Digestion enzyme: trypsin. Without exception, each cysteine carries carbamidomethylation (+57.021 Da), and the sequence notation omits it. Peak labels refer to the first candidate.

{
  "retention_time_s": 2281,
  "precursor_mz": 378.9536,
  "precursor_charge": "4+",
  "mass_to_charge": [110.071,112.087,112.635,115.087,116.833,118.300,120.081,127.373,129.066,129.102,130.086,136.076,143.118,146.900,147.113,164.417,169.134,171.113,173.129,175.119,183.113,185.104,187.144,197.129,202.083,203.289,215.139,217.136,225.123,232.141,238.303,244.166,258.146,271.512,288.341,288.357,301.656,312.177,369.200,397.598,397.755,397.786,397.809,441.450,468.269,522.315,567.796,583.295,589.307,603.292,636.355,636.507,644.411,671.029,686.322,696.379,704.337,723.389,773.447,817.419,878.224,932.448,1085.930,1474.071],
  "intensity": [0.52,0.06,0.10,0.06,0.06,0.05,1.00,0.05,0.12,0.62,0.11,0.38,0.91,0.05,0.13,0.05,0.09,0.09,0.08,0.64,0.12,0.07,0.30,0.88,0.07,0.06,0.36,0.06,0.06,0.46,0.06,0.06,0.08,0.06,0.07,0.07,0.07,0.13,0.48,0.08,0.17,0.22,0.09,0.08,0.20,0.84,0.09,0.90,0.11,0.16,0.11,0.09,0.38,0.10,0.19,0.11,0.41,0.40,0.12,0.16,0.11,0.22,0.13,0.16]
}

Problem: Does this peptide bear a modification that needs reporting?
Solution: No, none.

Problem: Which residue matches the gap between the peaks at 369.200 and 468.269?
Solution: The gap comes to 99.069. The residue that fits is valine (V), residue mass 99.068.

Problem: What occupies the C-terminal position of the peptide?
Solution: R, arginine.

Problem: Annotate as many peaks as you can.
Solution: imm. H at 110.071; imm. R-NH3 at 112.087; imm. F at 120.081; y1 at 175.119; y3 2+ at 185.104; y2 at 232.141; y3 at 369.200; y4 at 468.269; y5 at 583.295; y6 at 696.379; b7 at 817.419

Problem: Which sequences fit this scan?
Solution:
1. LDSRPFTIDVHGR [high]

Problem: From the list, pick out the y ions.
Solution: y1, y2, y3, y4, y5 and y6.

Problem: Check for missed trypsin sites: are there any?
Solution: Zero.

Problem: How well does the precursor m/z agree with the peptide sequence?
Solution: Compared with the calculated m/z (378.9534), the error amounts to +0.5 ppm.

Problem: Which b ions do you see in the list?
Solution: b7.